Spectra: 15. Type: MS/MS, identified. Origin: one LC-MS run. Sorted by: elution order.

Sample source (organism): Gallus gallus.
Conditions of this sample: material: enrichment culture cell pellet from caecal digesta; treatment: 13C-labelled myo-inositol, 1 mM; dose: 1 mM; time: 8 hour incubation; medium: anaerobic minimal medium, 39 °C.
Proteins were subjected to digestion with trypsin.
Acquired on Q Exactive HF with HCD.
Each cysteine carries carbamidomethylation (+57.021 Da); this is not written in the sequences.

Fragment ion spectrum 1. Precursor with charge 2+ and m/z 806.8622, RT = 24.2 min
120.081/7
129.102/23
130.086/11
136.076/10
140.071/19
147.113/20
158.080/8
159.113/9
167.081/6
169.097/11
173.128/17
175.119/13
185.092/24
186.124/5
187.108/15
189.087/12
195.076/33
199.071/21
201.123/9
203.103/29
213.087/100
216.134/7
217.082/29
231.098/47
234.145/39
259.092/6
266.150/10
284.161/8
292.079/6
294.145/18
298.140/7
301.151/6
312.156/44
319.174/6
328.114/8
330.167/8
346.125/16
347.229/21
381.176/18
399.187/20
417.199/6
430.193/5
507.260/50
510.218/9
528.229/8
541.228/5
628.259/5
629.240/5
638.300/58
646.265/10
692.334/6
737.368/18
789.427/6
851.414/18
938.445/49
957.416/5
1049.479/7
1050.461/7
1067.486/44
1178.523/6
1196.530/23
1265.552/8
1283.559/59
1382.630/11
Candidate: ETVSEESNVMCLSK
Probability: 99%
Peak assignments: y1-H2O at 129.10, y1-NH3 at 130.09, y1 at 147.11, internal VS-CO at 159.11, internal VS-H2O at 169.10, internal TV-CO at 173.13, internal VS at 187.11, internal SE-CO at 189.09, internal SE-H2O at 199.07, internal TV at 201.12, a2 at 203.10, b2-H2O at 213.09, y2-H2O at 216.13, internal SE at 217.08, b2 at 231.10, y2 at 234.15, internal EE at 259.09, internal MC at 292.08, internal SNV at 301.15, b3-H2O at 312.16, internal SEE-H2O at 328.11, b3 at 330.17, internal SEE at 346.13, y3 at 347.23, b4-H2O at 399.19, b4 at 417.20, internal ESNV at 430.19, y4 at 507.26, b5-H2O at 528.23, y5 at 638.30, y6 at 737.37, y7 at 851.41, y8 at 938.45, b9-H2O at 957.42, y9-H2O at 1049.48, y9-NH3 at 1050.46, y9 at 1067.49, y10-H2O at 1178.52, y10 at 1196.53, y11-H2O at 1265.55, y11 at 1283.56, y12 at 1382.63

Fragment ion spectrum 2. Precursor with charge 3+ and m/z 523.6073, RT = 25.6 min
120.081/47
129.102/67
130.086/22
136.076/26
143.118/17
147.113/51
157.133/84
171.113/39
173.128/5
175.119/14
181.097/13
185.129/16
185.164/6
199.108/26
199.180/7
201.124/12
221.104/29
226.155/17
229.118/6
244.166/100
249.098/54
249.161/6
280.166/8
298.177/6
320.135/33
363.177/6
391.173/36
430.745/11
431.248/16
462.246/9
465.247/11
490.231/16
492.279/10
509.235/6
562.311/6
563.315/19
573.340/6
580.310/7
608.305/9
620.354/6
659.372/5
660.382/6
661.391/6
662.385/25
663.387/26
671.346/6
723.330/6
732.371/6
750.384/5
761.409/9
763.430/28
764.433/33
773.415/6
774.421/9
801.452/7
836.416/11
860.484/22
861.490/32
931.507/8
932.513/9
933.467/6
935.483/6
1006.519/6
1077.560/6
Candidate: [Gln->pyro-Glu]-QHAAVLEEHVLDPK
Probability: 99%
Peak assignments: y1-H2O at 129.10, y1-NH3 at 130.09, y1 at 147.11, a2 at 221.10, y2-H2O at 226.16, y2 at 244.17, b2 at 249.10, b3 at 320.14, a4 at 363.18, b4 at 391.17, internal HVLD at 465.25, internal LEEH at 509.24, b7 at 732.37

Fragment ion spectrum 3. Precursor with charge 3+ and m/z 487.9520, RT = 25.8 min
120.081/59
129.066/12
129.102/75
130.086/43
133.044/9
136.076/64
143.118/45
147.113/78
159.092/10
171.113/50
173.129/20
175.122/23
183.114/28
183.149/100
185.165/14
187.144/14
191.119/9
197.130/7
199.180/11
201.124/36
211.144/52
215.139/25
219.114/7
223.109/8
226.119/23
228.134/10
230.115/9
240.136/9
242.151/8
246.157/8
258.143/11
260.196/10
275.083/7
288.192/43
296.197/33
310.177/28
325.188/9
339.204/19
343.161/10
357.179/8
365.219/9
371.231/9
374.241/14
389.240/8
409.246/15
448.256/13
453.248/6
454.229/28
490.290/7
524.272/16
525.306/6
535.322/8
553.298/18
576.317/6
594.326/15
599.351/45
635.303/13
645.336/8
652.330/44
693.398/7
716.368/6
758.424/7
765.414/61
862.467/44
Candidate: VAPPGLTQVPQVQK
Probability: 90%
Peak assignments: y1-H2O at 129.10, y1-NH3 at 130.09, a2 at 143.12, y1 at 147.11, b2 at 171.11, y2-NH3 at 258.14, internal QVP at 325.19, b4 at 365.22, y3 at 374.24, internal QVPQ at 453.25, b6 at 535.32, internal PPGLTQ at 594.33, y5 at 599.35

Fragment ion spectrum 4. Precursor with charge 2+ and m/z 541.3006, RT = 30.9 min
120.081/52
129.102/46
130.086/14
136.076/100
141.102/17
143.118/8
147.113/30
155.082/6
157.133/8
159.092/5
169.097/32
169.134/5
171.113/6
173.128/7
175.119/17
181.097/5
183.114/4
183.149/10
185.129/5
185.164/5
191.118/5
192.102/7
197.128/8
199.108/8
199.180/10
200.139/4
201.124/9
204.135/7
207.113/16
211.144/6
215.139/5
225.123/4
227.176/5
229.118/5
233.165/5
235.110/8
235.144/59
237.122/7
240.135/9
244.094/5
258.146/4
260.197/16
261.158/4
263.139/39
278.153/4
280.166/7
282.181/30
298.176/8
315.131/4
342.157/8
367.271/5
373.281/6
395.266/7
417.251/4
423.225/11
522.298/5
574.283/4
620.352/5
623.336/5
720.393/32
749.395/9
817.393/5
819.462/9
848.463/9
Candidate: VYVPTVFEK
Probability: 99%
Peak assignments: immonium F at 120.08, y1-H2O at 129.10, y1-NH3 at 130.09, immonium Y at 136.08, y1 at 147.11, internal VP-CO at 169.13, internal PT-CO at 171.11, internal TV-CO at 173.13, internal PT-H2O at 181.10, internal TV-H2O at 183.11, internal VP at 197.13, internal PT at 199.11, internal TV at 201.12, a2 at 235.14, y2-H2O at 258.15, b2 at 263.14, internal VPT-H2O at 280.17, internal VPT at 298.18, y3 at 423.23, y4 at 522.30, y5 at 623.34, y6 at 720.39, y7 at 819.46

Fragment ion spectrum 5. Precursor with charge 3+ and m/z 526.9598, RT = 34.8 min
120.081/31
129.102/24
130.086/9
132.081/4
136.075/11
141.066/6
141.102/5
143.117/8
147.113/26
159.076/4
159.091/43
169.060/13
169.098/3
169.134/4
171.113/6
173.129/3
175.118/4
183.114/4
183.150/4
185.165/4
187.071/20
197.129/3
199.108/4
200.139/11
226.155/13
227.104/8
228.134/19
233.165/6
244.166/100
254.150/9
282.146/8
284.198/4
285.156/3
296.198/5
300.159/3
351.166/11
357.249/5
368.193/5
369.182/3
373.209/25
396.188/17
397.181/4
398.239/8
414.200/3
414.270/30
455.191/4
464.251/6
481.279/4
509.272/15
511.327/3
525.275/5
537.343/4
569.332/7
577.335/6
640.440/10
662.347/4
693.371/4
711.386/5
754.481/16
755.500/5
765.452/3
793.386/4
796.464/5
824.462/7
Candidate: DRGPVVSLWPVPEK
Probability: 95%
Not ruled out: DRGPVVSLWPVEPK - 5%
The order of two neighbouring residues is in doubt.
Peak assignments for the first candidate: y1-H2O at 129.10, y1-NH3 at 130.09, y1 at 147.11, immonium W at 159.09, internal GPV at 254.15, internal PVV at 296.20, y3 at 373.21, b5 at 525.28, y5 at 569.33, y10++ at 577.34, b7-H2O at 693.37, a8 at 796.46, b8 at 824.46

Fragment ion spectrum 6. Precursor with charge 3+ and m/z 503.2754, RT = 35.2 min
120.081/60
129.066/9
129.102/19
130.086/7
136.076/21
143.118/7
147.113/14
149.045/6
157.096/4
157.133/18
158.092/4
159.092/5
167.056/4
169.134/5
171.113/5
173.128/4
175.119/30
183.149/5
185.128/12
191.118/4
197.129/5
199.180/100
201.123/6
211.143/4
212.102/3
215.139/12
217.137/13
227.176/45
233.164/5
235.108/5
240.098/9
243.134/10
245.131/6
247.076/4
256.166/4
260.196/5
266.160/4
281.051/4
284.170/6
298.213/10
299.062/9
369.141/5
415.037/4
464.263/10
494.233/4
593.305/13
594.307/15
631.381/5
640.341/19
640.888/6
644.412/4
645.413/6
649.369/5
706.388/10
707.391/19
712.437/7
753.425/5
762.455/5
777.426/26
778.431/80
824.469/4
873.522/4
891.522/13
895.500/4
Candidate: EQEILAAIGADLHK
Probability: 90%
Peak assignments: y1-H2O at 129.10, y1-NH3 at 130.09, y1 at 147.11, b2-H2O at 240.10, y2-H2O at 266.16, y2 at 284.17, b3-H2O at 369.14, y6 at 640.34, y7 at 753.43, y8 at 824.47, y9 at 895.50

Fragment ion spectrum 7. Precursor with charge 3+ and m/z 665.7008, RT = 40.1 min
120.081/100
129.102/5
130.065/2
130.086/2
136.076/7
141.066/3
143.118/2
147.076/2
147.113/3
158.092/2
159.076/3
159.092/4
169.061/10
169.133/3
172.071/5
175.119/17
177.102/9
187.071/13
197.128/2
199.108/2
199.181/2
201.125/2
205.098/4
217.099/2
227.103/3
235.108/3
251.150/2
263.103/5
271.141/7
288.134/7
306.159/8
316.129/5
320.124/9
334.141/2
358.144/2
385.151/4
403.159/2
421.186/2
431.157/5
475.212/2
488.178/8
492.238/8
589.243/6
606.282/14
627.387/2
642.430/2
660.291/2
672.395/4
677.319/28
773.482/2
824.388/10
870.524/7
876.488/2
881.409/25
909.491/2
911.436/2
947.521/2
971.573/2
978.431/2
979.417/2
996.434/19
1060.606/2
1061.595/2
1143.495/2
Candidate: HLGM[Oxidation]IAGGTGITPMLQLIR
Probability: 90%
Peak assignments: y1-NH3 at 158.09, y1 at 175.12, b2 at 251.15, y5 at 642.43, y7 at 870.52, b10 at 911.44, y8 at 971.57
Looks chimeric with: NGVLAGFPLDSLK [z=2] - y1 at 147.11, b2 at 172.07, b3 at 271.14, y6 at 672.40, y8 at 876.49, y9 at 947.52, y10 at 1060.61

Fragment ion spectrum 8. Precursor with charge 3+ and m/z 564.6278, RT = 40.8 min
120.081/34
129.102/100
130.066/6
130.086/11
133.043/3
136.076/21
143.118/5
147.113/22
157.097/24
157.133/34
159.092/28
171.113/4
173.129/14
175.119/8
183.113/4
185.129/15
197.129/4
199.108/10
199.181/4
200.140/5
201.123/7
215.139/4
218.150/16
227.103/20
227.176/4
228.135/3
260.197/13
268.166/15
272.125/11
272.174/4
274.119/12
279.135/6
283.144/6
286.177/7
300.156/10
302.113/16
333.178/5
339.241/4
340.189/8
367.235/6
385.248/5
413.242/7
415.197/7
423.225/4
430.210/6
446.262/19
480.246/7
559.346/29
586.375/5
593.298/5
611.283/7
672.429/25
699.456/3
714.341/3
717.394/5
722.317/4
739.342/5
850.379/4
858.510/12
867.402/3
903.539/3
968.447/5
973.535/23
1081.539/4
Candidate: ALTVPELTQQMFDAK
Probability: 99%
Peak assignments: immonium F at 120.08, y1-H2O at 129.10, y1-NH3 at 130.09, y1 at 147.11, a2 at 157.13, b2 at 185.13, y2-H2O at 200.14, y2-NH3 at 201.12, y2 at 218.15, b3-H2O at 268.17, b3 at 286.18, y3 at 333.18, internal PEL at 340.19, b4-H2O at 367.24, b4 at 385.25, y4 at 480.25, y5 at 611.28, y6-NH3 at 722.32, y6 at 739.34, y7-NH3 at 850.38, y7 at 867.40, y8 at 968.45, y9 at 1081.54
Looks chimeric with: GVDWILGEIK [z=2] - b2 at 157.10, y2 at 260.20, b3 at 272.13, y4 at 446.26, y5 at 559.35, y6 at 672.43, y7 at 858.51, y8 at 973.54

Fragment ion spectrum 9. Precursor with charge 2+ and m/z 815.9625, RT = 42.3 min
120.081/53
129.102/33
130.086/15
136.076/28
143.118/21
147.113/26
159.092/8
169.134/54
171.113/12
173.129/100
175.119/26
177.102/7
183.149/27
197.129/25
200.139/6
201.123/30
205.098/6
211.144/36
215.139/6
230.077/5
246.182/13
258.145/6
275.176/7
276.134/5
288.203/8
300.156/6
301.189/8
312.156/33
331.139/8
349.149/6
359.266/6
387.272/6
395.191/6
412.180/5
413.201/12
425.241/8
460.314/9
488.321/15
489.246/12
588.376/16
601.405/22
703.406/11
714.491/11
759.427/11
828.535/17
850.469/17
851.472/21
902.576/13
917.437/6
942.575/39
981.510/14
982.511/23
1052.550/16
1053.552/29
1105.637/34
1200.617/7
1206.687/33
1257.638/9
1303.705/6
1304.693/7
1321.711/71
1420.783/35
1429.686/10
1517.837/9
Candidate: IPVDTYNNILTVLR
Probability: 99%
Peak assignments: immonium Y at 136.08, y1 at 175.12, a2 at 183.15, b2 at 211.14, y2 at 288.20, internal PVD at 312.16, y3 at 387.27, internal PVDT at 413.20, b4 at 425.24, y4 at 488.32, y5 at 601.41, y6 at 714.49, y13++ at 759.43, y7 at 828.54, b8 at 917.44, y8 at 942.58, y9 at 1105.64, y10 at 1206.69, y11-H2O at 1303.71, y11-NH3 at 1304.69, y11 at 1321.71, y12 at 1420.78, y13 at 1517.84

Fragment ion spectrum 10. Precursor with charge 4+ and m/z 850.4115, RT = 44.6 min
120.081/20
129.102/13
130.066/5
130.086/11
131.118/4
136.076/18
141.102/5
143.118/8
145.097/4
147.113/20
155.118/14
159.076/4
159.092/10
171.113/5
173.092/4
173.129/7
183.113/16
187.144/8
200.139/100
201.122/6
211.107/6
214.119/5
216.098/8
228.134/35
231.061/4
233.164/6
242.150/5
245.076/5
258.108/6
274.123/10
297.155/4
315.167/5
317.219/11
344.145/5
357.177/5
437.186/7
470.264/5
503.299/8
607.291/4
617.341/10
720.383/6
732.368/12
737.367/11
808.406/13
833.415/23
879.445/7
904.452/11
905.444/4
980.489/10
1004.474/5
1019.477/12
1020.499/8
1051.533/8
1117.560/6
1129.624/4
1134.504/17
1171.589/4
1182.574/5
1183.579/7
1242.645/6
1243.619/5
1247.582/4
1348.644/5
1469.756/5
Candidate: NLSQILSDREEIAHNMQATLDDATDNWGIK
Probability: 90%
Peak assignments: y1-H2O at 129.10, y1-NH3 at 130.09, internal GI-CO at 143.12, internal AT-CO at 145.10, y1 at 147.11, immonium W at 159.09, internal GI at 171.11, internal AT at 173.09, internal LS-CO at 173.13, internal LS-H2O at 183.11, a2 at 200.14, internal LS at 201.12, b2-NH3 at 211.11, internal SQ at 216.10, b2 at 228.13, internal DD at 231.06, internal QI at 242.15, b3-H2O at 297.16, b3 at 315.17, y3 at 317.22, internal LDD at 344.15, y4 at 503.30, y5 at 617.34, y6 at 732.37, y7 at 833.42, y8 at 904.45, y9 at 1019.48, y10 at 1134.50, y11 at 1247.58, y12 at 1348.64, b13 at 1469.76
Looks chimeric with: LCYVALDFEQEMATAASSSSLEK [z=3] - b2 at 274.12, b3 at 437.19, b5 at 607.29, y7 at 737.37, y8 at 808.41, y9 at 879.45, y10 at 980.49, y11 at 1051.53, y12 at 1182.57

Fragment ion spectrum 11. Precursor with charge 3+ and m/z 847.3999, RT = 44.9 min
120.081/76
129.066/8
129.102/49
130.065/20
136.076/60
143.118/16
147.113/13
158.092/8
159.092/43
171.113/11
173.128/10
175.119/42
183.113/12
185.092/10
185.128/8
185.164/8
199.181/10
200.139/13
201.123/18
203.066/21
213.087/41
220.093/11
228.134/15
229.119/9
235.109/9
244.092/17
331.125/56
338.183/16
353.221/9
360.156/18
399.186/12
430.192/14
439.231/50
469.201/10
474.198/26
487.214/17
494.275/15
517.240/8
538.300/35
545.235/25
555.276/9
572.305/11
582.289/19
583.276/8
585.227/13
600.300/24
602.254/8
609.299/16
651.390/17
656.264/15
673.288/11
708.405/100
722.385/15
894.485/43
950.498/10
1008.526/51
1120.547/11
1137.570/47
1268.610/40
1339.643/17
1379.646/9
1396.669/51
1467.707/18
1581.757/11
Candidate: SDQVGLPDFNAGAMENWGLVTYR
Probability: 99%
Peak assignments: immonium F at 120.08, internal AG at 129.07, immonium Y at 136.08, internal GL-CO at 143.12, y1-NH3 at 158.09, immonium W at 159.09, internal GL at 171.11, internal VT-CO at 173.13, y1 at 175.12, internal VT-H2O at 183.11, internal PD-CO at 185.09, internal QV-CO at 200.14, internal VT at 201.12, b2 at 203.07, internal PD at 213.09, internal QV at 228.13, internal DQ at 244.09, b3 at 331.13, y2 at 338.18, internal PDF at 360.16, b4 at 430.19, y3 at 439.23, b5-H2O at 469.20, internal PDFN at 474.20, b5 at 487.21, y4 at 538.30, internal PDFNA at 545.24, a6 at 572.31, b6-H2O at 582.29, b6-NH3 at 583.28, b6 at 600.30, internal PDFNAG at 602.25, y6 at 708.41, y7 at 894.49, y8 at 1008.53, y9-NH3 at 1120.55, y9 at 1137.57, y10 at 1268.61, y11 at 1339.64, y12-NH3 at 1379.65, y12 at 1396.67, y13 at 1467.71, y14 at 1581.76

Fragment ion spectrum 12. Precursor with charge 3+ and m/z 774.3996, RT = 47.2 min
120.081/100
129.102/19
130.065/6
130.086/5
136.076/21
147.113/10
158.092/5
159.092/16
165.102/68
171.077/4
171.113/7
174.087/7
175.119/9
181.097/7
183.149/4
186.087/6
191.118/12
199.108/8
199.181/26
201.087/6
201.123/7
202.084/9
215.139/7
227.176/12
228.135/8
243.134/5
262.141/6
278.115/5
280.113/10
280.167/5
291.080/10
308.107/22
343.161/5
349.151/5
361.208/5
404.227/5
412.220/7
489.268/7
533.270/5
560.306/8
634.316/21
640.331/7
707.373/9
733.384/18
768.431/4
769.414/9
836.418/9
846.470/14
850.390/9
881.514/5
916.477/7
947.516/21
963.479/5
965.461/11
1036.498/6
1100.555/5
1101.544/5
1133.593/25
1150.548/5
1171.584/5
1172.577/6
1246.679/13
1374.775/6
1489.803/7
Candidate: FCPTVNLDKLWTLVTEQTR
Probability: 90%
Peak assignments: immonium F at 120.08, y1-NH3 at 158.09, immonium W at 159.09, internal PT-CO at 171.11, y1 at 175.12, internal PT-H2O at 181.10, internal PT at 199.11, internal TV at 201.12, internal TL at 215.14, internal NL at 228.14, a2 at 280.11, b2 at 308.11, internal NLD at 343.16, y3 at 404.23, internal PTVN at 412.22, y4 at 533.27, y5 at 634.32, internal PTVNLD at 640.33, y6 at 733.38, y7 at 846.47, y8 at 947.52, y9 at 1133.59, b10-NH3 at 1171.58, b10-NH3 isotope at 1172.58, y10 at 1246.68, y11 at 1374.78, y12 at 1489.80

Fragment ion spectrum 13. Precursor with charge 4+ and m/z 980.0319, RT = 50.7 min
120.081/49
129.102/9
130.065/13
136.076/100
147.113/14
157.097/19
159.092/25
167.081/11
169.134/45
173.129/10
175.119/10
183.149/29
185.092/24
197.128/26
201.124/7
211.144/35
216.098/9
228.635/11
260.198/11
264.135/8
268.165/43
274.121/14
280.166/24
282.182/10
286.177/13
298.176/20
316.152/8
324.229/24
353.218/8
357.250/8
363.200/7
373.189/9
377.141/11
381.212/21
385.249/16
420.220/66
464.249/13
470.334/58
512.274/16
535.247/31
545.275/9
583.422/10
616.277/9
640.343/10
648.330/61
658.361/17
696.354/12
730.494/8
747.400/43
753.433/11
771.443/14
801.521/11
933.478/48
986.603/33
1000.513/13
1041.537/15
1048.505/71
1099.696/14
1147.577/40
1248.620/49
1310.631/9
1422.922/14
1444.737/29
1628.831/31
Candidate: ANRLENETLKDMSEVYTTNTIAPLLLGQAFLPLLK
Probability: 90%
Peak assignments: immonium F at 120.08, y1-H2O at 129.10, immonium Y at 136.08, y1 at 147.11, y2 at 260.20, internal IAP at 282.18, internal SEV at 316.15, internal PLL at 324.23, y4 at 470.33, b9-H2O++ at 512.27, y5 at 583.42, y6 at 730.49, y7 at 801.52, y9 at 986.60, b9 at 1041.54, b18++ at 1048.51, y10 at 1099.70, y13 at 1422.92
Looks chimeric with: ATLVCLINDFYPSPVTVDWVIDGSTR [z=3] - y1 at 175.12, b3 at 286.18, y3 at 363.20, b4 at 385.25, y4 at 420.22, y5 at 535.25, b5 at 545.28, y6 at 648.33, b6 at 658.36, y7 at 747.40, b7 at 771.44, y8 at 933.48, b9 at 1000.51, y10 at 1147.58, y11 at 1248.62, y15 at 1628.83

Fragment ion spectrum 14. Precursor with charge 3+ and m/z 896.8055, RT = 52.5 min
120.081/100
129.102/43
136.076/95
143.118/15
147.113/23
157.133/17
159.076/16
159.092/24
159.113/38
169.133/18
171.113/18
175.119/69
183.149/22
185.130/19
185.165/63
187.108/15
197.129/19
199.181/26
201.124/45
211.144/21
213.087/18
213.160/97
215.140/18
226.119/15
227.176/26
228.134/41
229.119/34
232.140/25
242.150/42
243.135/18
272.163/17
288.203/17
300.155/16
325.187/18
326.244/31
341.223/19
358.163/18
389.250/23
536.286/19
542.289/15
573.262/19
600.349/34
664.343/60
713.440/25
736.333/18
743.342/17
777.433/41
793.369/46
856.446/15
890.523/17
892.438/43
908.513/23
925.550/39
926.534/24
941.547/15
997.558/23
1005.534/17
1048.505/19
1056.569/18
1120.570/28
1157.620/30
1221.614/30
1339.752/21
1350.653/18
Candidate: VLILDEATAAIDLETDDLIQM[Oxidation]TIR
Probability: 99%
Peak assignments: y1 at 175.12, a2 at 185.17, b2 at 213.16, y2 at 288.20, internal AID at 300.16, b3 at 326.24, internal LDE at 358.16, y3 at 389.25, y4 at 536.29, y5-CH4SO at 600.35, y5 at 664.34, y6 at 777.43, y7 at 890.52, b9-H2O at 908.51, y8-CH4SO at 941.55, b10 at 997.56, y8 at 1005.53, y9-CH4SO at 1056.57, y9 at 1120.57, y10-CH4SO at 1157.62, y10 at 1221.61, y11 at 1350.65

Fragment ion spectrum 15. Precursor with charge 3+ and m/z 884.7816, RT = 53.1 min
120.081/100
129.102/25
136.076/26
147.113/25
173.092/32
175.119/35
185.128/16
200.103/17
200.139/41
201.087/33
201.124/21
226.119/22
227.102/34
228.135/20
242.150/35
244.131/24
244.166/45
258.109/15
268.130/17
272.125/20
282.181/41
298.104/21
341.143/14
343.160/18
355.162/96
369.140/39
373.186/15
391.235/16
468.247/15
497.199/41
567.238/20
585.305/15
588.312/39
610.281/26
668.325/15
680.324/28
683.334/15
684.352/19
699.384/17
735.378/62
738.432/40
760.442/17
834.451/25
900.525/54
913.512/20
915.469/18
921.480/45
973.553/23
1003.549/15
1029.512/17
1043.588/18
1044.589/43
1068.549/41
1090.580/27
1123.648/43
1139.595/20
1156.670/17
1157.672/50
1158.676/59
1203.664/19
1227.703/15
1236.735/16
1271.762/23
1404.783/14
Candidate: NLPQFVSNELLEEAFSVFGQVER
Probability: 90%
Peak assignments: immonium F at 120.08, y1 at 175.12, a2 at 200.14, b2 at 228.14, internal PQF at 373.19, y5 at 588.31, b6 at 699.38, y6 at 735.38, y7 at 834.45, y8 at 921.48, b9 at 1029.51, y9 at 1068.55, y10 at 1139.60